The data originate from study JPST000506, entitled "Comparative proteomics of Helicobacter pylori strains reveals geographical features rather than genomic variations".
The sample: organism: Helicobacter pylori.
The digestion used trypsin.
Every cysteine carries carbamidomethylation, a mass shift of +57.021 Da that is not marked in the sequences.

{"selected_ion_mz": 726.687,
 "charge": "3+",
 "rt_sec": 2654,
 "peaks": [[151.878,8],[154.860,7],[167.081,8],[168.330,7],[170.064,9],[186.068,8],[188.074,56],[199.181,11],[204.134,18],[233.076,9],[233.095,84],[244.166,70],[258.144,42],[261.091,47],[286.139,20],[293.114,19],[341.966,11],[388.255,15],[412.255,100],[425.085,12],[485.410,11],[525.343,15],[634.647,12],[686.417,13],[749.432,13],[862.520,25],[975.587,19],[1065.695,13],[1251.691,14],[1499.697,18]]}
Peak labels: 244.17: y2, 412.26: y4, 525.34: y5, 749.43: y7, 862.52: y8, 975.59: y9, 1251.69: y11, 261.09: b2, 233.10: a2, 293.11: internal YE
Leading candidate: MESSAYEEEFLLSHIPAPK, probability 90%
Formula: C98H148N22O32S
Monoisotopic mass: 2177.0351 Da
Matched intensity: 57%
From protein: ATP-dependent Clp protease ATP-binding subunit ClpX (clpX, A0ABD6QWW0)
Residues: 71-89
Residues whose order the peaks leave open: M1-E2, S3-E8, E9-F10, S13-H14, P16-A17, P18-K19